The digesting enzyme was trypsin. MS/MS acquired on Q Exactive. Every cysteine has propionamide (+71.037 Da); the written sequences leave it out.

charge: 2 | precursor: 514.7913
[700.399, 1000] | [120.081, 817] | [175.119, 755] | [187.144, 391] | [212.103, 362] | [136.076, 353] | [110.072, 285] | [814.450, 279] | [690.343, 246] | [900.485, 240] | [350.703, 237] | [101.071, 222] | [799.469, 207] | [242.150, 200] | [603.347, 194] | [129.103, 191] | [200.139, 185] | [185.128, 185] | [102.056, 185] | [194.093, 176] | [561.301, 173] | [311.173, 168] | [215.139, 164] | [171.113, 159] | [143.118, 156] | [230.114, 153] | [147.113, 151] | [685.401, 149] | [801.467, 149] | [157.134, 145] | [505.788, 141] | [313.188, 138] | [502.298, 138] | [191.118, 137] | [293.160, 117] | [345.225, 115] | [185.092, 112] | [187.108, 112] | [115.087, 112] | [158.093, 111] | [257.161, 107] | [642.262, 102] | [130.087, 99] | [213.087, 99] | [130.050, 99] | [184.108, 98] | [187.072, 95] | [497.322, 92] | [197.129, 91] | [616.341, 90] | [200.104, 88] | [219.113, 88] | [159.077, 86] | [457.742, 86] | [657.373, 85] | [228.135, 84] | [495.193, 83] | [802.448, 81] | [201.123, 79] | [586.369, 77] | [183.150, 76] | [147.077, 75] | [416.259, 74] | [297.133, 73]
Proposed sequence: QTVPTLVDR
Confidence: very strong, 99%
Runners-up: none
Molecular formula: C44H77N13O15 | Calculated mass: 1027.5662 Da | Precursor mass error: +1.8 ppm | Matched intensity: 33% | Bond coverage: 5 of 8 | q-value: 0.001 | Precursor neutral mass: 1027.568 Da
Ions assigned: 700.399 -> y6, 175.119 -> y1, 212.103 -> b2-H2O, 350.703 -> y6 2+, 101.071 -> a1, 799.469 -> y7, 603.347 -> y5, 311.173 -> b3-H2O, 230.114 -> b2, 505.788 -> p-H2O 2+, 502.298 -> y4, 158.093 -> y1-NH3, 213.087 -> b2-NH3